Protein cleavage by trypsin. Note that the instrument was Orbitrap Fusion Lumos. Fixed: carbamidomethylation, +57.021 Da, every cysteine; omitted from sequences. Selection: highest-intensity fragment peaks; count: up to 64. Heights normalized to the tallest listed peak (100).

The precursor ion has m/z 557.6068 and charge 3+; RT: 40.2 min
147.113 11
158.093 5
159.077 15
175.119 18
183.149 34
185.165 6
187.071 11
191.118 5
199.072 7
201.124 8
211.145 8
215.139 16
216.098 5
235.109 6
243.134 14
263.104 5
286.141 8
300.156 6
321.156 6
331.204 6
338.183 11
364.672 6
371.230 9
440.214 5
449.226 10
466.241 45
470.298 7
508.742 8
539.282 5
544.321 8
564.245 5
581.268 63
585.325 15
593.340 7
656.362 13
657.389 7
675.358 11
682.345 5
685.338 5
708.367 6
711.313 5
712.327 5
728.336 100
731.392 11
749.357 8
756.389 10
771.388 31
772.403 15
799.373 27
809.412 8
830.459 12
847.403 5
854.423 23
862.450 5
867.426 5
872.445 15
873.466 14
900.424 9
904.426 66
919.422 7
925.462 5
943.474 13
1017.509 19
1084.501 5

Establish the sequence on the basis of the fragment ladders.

Neutral precursor mass: 1669.799 Da, from m/z 557.6068 at charge 3+.

y ladder from the C-terminus, baseline water + proton = 19.018:
y1 175.119: +156.101 = R
y2 338.183: +163.064 = Y
y3 466.241: +128.058 = Q
y4 581.268: +115.027 = D
y5 728.336: +147.068 = F
y6 799.373: +71.037 = A
y7 900.424: +101.051 = T
From the end of the y ladder to the whole peptide (MH+): 770.38 = a gap that this step does not resolve

Beginning at a proton (1.007), read the b ions from the N-terminus:
b? 371.230: +370.223 = a gap that this step does not resolve
b? 470.298: +99.068 = V
b? 585.325: +115.027 = D
b? 656.362: +71.037 = A
b? 771.388: +115.026 = a gap consistent with D
b? 872.445: +101.057 = T
b? 943.474: +71.029 = A

Together the steps give [gap 370.223]VDA[gap 115.026]TAFDQYR, with each open stretch written as its mass.

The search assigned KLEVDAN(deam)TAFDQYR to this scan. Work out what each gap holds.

KLE accounts for the 370.223 gap (calc. 370.222).
N(deam) accounts for the 115.026 gap (calc. 115.027).
Calculated mass 1669.795 Da; observed 1669.799 Da.

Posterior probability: 0.99
Explained peaks: y1-NH3 (158.093) | int(DA-CO) (159.077) | y1 (175.119) | int(DA) (187.071) | int(LE-CO) (215.139) | int(FD-CO) (235.109) | int(LE) (243.134) | int(FD) (263.104) | int(VDA) (286.141) | y2-NH3 (321.156) | y2 (338.183) | y5²⁺ (364.672) | b3 (371.230) | y3 (466.241) | b4 (470.298) | y4-NH3 (564.245) | y4 (581.268) | b5 (585.325) | b6 (656.362) | y5-NH3 (711.313) | y5 (728.336) | b7 (771.388) | y6 (799.373) | b8-H2O (854.423) | b8 (872.445) | y7 (900.424) | b9-H2O (925.462) | b9 (943.474)